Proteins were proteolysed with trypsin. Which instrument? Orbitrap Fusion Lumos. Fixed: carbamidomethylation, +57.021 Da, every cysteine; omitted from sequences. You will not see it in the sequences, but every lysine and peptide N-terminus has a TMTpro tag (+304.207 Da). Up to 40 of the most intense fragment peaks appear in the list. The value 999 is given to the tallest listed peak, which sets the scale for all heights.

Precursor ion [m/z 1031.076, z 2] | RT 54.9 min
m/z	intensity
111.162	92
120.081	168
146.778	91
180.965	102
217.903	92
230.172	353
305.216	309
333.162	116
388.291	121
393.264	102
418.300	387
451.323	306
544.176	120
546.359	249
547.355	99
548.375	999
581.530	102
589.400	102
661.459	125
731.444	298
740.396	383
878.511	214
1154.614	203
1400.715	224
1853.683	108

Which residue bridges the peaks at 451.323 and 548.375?
With a residue mass of 97.053, proline (P) matches the gap of 97.052.

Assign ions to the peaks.
548.375 y_2, 418.300 b_1, 305.216 cleaved tag, 451.323 y_1, 731.444 b_4, 546.359 b_2, 878.511 b_5, 1154.614 b_7, 120.081 F immonium, 661.459 y_3, 589.400 a_3

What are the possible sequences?
LQANFFEMDIPK
Match confidence: near certain, 99%

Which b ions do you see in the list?
b1, b2, b4, b5 and b7.

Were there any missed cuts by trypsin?
No missed sites.

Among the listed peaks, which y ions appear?
y1, y2 and y3.

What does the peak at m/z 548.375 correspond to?
m/z: 548.375 | Ion: y_2 | Description: the last 2 residues (PK), charge 1+